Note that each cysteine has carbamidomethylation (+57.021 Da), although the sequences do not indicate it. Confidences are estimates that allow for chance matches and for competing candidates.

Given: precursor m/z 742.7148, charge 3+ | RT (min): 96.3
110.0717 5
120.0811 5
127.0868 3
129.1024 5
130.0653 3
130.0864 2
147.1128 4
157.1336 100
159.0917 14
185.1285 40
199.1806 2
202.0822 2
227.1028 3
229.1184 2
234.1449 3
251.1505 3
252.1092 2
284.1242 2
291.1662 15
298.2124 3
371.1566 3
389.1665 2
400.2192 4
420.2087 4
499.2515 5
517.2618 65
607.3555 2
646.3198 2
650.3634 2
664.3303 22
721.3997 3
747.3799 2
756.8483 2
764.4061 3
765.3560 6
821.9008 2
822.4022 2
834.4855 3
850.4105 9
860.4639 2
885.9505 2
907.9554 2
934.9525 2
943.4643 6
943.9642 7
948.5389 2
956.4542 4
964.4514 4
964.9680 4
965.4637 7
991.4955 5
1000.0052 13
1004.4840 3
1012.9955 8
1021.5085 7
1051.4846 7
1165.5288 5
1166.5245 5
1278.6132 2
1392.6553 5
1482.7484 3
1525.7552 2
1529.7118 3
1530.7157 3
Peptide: (+43.01)-AILDKLHNLNSNWFPEGSK (0.90) / AILDK(+43.01)LHNLNSNWFPEGSK (0.05)
PTMs: carbamylation on the N-terminus
Chemical formula: C100H152N28O30
Mass error: -0.2 ppm
Explained intensity: 55%
Backbone bonds with an ion: 17 of 18
Observed mass: 2225.123 Da
Residues the ladder does not order: A1-I2
Fragment ions for the leading candidate: 110.0717 is Imm-H; 120.0811 is Imm-F; 129.1024 is y1-H2O; 130.0864 is y1-NH3; 147.1128 is y1; 159.0917 is Imm-W; 202.0822 is NS internal; 227.1028 is PE internal; 229.1184 is LD internal; 234.1449 is y2; 251.1505 is LH internal; 252.1092 is HN internal; 284.1242 is PEG internal; 291.1662 is y3; 371.1566 is PEGS internal; 420.2087 is y4; 499.2515 is y5-H2O; 517.2618 is y5; 646.3198 is y6-H2O; 664.3303 is y6; 756.8483 is y13-NH3++; 765.3560 is y13++; 821.9008 is y14++; 822.4022 is y14++ isotope; 834.4855 is b7; 850.4105 is y7; 885.9505 is y15++; 934.9525 is y16-NH3++; 943.4643 is y16++; 943.9642 is y16++ isotope; 964.4514 is y8; 991.4955 is y17-NH3++; 1000.0052 is y17++; 1051.4846 is y9; 1165.5288 is y10; 1166.5245 is y10 isotope; 1278.6132 is y11; 1392.6553 is y12; 1529.7118 is y13; 1530.7157 is y13 isotope

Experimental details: Biological source: Homo sapiens. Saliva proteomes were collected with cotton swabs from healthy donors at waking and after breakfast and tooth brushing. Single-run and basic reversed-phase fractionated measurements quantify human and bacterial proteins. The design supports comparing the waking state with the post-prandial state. Experimental condition: material: saliva; clinical group: healthy; fraction: 6. The enzyme used for digestion was trypsin. Ion dissociation was performed by HCD.